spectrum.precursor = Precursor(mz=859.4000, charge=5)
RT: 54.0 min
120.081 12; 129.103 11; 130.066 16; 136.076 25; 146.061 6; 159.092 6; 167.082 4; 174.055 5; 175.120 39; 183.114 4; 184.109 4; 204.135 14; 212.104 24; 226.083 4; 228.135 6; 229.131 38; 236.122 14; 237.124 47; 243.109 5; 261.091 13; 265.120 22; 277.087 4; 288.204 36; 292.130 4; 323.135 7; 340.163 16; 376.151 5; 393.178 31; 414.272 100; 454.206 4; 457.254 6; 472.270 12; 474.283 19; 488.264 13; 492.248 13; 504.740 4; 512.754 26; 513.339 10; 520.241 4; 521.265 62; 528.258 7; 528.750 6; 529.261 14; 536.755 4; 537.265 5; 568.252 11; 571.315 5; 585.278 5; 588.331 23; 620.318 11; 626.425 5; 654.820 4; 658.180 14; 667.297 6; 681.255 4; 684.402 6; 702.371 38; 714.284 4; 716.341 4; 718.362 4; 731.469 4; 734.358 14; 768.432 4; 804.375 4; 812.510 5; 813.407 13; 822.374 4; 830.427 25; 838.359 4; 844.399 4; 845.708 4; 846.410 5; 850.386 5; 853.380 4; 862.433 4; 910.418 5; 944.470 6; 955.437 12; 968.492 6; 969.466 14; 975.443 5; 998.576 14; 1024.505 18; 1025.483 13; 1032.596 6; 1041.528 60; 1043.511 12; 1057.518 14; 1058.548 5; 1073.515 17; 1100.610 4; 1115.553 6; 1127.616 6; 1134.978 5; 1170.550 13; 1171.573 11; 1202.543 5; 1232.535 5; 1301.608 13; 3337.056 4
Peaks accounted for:
- 175.120: y_1 +R
- 288.204: y_2 +L
- 474.283: y_3 +W
- 588.331: y_4 +N
- 702.371: y_5 +N
- 830.427: y_6 +Q
- 944.470: y_7 +N
- 1041.528: y_8 +P
- 521.265: y_8^2+
- 1301.608: y_10 +ME
- 457.254: y_3-NH3
- 229.131: y_3-NH3^2+
- 813.407: y_6-NH3
- 1024.505: y_8-NH3
- 512.754: y_8-NH3^2+
- 340.163: internal PNQ
- 393.178: internal TYQ
- 454.206: internal PNQN
- 492.248: internal TYQV
- 528.258: internal NNWL
- 568.252: internal PNQNN
- 136.076: immonium Y
- 159.092: immonium W
ID: [Acetyl]-PNGWEEISGLDENYTPIRTYQVC[Carbamidomethyl]QVMEPNQNNWLR
Estimated confidence: 90%
Competing matches: none found
Elemental formula: C187H278N52O61S2
Calculated mass: 4291.9691 Da
Intensity explained: 43%
Cleavages seen: 9 of 34
Protein match: Ephrin type-A receptor 7 (EPHA7, Q15375)
Protein positions: 52-86
Order taken from the database: P1-V25, M26-E27

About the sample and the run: Organism of origin: Homo sapiens. Method used for fragmentation: HCD.